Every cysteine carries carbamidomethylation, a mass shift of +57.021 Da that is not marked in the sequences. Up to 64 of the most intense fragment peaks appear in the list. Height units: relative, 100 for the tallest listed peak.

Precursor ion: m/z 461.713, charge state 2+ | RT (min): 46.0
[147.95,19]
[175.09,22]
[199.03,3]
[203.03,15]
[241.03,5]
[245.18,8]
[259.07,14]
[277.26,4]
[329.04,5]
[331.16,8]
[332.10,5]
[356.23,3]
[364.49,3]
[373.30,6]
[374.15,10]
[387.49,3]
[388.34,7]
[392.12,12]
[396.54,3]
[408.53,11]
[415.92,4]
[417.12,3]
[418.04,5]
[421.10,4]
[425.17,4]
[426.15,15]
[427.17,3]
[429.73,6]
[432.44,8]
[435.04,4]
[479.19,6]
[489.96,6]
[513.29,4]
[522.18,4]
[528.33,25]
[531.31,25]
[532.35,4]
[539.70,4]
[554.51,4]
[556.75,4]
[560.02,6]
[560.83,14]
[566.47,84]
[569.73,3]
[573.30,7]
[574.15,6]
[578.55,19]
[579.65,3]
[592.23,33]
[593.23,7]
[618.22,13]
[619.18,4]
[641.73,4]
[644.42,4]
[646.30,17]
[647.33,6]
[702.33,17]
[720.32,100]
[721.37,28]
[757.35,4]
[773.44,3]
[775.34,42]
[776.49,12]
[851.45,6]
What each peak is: y1 147.95; a2 175.09; b2 203.03; y2-H2O 259.07; b3 331.16; y3-H2O 374.15; y3 392.12; y7(2+) or b4-H2O 426.15; y4 479.19; b5-H2O 513.29; b5 531.31; b5 isotope 532.35; y5 592.23; y5 isotope 593.23; b6 646.30; b6 isotope 647.33; y6-H2O 702.33; y6 720.32; y6 isotope 721.37; b7-H2O 757.35; b7 775.34; b7 isotope 776.49; y7 851.45
Match: AMKLSDEE
ID confidence: 99%
Modifications: none | Elemental formula: C37H63N9O16S | Bonds covered: 7 of 7 | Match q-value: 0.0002 | Species: Schizosaccharomyces pombe

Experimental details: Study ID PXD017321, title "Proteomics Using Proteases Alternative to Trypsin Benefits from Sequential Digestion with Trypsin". Material from Schizosaccharomyces pombe OY26 was analysed. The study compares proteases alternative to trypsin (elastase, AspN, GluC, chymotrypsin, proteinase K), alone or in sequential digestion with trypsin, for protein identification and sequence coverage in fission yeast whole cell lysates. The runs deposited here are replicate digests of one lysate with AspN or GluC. Protein cleavage by Glu-C. Note that the data were acquired on LTQ Orbitrap Elite with CID fragmentation. Low-resolution MS/MS; allow 0.5 m/z on fragment masses.